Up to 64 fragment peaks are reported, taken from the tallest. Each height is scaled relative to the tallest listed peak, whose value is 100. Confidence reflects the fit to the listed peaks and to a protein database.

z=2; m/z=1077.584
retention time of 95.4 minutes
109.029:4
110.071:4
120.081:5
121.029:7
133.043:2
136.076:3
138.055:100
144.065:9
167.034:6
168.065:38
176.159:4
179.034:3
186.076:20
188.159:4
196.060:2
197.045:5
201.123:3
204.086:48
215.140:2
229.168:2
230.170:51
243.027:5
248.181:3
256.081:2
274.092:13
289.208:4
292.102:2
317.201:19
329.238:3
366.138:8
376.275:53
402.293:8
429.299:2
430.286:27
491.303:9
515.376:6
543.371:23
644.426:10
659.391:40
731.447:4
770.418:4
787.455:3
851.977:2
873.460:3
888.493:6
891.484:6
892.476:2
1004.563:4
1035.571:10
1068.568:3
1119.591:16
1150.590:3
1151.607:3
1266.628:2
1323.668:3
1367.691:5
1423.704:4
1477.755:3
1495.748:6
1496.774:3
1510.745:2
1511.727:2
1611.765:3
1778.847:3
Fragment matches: y1 at 376.275, y2 at 491.303, y4 at 659.391, y5 at 787.455, y6 at 888.493, y7 at 1035.571, y8 at 1150.590, y10 at 1423.704, y11 at 1510.745, y12 at 1611.765, b1 at 317.201, b2 at 430.286, b3 at 543.371, b4 at 644.426, b5 at 731.447, b6 at 891.484, b7 at 1004.563, b8 at 1119.591, b10 at 1367.691, b11 at 1495.748, y5-17 at 770.418, b6-18 at 873.460, b11-18 at 1477.755, a1 at 289.208, a2 at 402.293, a3 at 515.376, p-18^2 at 1068.568, internal-IT at 215.140, Imm-F at 120.081, Imm-C(cam) at 133.043, intact tag at 230.170
Sequences that fit:
- [+229.1629]-SIITSC[+57.0215]LDFTQPADK[+229.1629]	confident
Modified residues: a TMT 6/10/11-plex tag on the N-terminus, carbamidomethylation on C6 and a TMT 6/10/11-plex tag on K15 | Theoretical neutral mass: 2153.1444 Da | Explained intensity: 52% | Bond coverage: 13 of 14 | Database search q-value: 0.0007 | Protein's organism: Canis lupus | Precursor neutral mass: 2153.153 Da | Order not shown by the fragments: P12-A13

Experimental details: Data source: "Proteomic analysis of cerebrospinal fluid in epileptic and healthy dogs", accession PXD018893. The sample was taken from Canis lupus familiaris. Sample details: material: cerebrospinal fluid. The protease here was trypsin. Source instrument: Q Exactive Plus.